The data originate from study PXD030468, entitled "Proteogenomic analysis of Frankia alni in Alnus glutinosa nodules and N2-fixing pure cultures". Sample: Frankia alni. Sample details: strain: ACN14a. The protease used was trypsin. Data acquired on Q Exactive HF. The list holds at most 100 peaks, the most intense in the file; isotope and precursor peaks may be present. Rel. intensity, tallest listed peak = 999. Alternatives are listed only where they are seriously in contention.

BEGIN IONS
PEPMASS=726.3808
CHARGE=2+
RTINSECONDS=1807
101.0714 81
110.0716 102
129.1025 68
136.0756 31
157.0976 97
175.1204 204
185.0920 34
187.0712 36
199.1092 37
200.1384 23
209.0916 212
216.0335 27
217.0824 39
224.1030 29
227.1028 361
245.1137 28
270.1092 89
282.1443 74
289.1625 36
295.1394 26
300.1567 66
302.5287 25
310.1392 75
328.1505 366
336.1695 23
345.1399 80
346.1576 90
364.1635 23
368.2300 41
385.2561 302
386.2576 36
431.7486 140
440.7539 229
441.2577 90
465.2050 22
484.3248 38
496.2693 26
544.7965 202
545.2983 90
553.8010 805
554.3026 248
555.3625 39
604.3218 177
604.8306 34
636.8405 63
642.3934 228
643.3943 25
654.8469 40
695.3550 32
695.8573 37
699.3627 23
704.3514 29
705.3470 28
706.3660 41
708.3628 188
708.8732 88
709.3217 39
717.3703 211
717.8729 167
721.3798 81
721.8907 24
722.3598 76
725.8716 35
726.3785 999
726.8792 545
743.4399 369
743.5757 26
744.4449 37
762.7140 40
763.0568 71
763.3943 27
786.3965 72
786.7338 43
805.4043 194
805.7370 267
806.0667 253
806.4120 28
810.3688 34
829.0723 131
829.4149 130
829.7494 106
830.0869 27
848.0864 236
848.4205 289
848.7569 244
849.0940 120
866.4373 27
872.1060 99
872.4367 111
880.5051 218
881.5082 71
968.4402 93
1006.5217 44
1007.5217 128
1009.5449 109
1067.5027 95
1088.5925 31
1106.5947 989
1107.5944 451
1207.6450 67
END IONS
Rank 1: (ac)-TTTPEHTSAVPLR
Certainty: high
Elemental formula: C62H102N18O22; Matched intensity: 66%; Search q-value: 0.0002; From protein: Nitrogenase molybdenum-iron protein beta chain (nifK, Q0RAV6); Taxon: Frankia alni; Measured neutral mass: 1450.747 Da
Ions assigned: 110.0716 (immonium H), 175.1204 (y1), 199.1092 (internal-TP), 227.1028 (b2-H2O), 245.1137 (b2), 282.1443 (internal-TTP-H2O), 300.1567 (internal-TTP), 328.1505 (b3-H2O), 346.1576 (b3), 364.1635 (internal-PEH), 368.2300 (y3-NH3), 385.2561 (y3), 386.2576 (y3 M+1), 431.7486 (y8-H2O 2+), 440.7539 (y8 2+), 441.2577 (y8 2+ M+1), 484.3248 (y4), 496.2693 (y9-H2O 2+), 544.7965 (y10-H2O 2+), 545.2983 (y10-H2O 2+ M+1), 553.8010 (y10 2+), 554.3026 (y10 2+ M+1), 555.3625 (y5), 604.3218 (y11 2+), 642.3934 (y6), 643.3943 (y6 M+1), 654.8469 (y12 2+), 709.3217 (b6), 717.3703 (precursor-H2O 2+), 717.8729 (precursor-H2O 2+ M+1), 726.3785 (precursor 2+), 726.8792 (precursor 2+ M+1), 743.4399 (y7), 744.4449 (y7 M+1), 810.3688 (b7), 880.5051 (y8), 881.5082 (y8 M+1), 968.4402 (b9), 1009.5449 (y9), 1067.5027 (b10), 1088.5925 (y10-H2O), 1106.5947 (y10), 1107.5944 (y10 M+1), 1207.6450 (y11)